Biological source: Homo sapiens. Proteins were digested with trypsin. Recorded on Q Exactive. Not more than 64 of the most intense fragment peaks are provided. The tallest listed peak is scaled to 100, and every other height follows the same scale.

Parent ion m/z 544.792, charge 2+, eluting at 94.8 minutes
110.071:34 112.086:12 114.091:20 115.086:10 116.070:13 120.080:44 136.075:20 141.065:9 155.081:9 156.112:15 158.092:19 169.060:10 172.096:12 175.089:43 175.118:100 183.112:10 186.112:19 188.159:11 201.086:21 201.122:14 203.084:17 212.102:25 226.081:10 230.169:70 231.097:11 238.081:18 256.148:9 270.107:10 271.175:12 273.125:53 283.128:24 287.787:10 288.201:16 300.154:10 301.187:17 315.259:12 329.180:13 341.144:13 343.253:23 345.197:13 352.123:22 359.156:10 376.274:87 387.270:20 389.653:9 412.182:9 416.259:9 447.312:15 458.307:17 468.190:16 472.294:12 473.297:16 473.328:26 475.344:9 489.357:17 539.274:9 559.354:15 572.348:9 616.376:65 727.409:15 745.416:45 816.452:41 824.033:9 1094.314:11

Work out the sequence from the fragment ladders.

Charge 2+ and m/z 544.792 put the neutral mass of the precursor at 1087.569 Da.

For the y series, read from the C-terminus and start from water plus a proton (19.018):
y1 175.118: +156.100 = R
y2 288.201: +113.083 = L/I
y3 387.270: +99.069 = V
y4 458.307: +71.037 = A
y5 559.354: +101.047 = T
y6 616.376: +57.022 = G
y7 745.416: +129.040 = E
y8 816.452: +71.036 = A
Last y -> MH+ (whole peptide): 272.12 = residues left unassigned

Sequence with mass gaps: [272.12 Da]AEGTAVLR. Any L could be I.

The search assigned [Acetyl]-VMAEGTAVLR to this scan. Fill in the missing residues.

272.12 Da is [Acetyl]-VM, whose residues add up to 272.119.
Its calculated mass is 1087.570 Da, and the precursor gives 1087.569.

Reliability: almost certain, 99%
Matched peaks:
ion	m/z
y1	175.12
y2	288.20
y3	387.27
y4	458.31
y5	559.35
y6	616.38
y7	745.42
y8	816.45
b2	273.13
y1-17	158.09
y2-17	271.18
y7-18	727.41
a1	114.09
internal GTAV	329.18
internal AEGT	359.16
imm(R-17)	112.09